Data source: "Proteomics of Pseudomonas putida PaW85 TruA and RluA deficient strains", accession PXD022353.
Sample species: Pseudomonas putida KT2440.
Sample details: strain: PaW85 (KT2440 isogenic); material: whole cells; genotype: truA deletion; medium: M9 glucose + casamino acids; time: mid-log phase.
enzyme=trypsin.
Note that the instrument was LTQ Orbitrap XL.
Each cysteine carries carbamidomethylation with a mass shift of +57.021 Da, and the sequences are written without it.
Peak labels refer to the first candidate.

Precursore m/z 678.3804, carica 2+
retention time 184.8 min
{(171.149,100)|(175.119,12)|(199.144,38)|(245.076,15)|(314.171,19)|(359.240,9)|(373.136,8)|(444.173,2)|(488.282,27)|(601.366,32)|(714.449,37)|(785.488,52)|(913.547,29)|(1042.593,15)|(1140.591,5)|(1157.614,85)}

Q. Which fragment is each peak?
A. [(171.149, "a2"), (1157.614, "y10"), (785.488, "y7"), (199.144, "b2"), (714.449, "y6"), (601.366, "y5"), (913.547, "y8"), (488.282, "y4"), (314.171, "b3"), (245.076, "int(DE)"), (1042.593, "y9"), (175.119, "y1"), (359.240, "y3"), (373.136, "int(DEQ)"), (1140.591, "y10-NH3"), (444.173, "int(DEQA)")]

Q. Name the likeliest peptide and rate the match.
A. VVDEQALIEALR
Estimated probability: 0.99

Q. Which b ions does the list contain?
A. b2 and b3.

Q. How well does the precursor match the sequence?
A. Computed m/z 678.3801, giving +0.5 ppm error.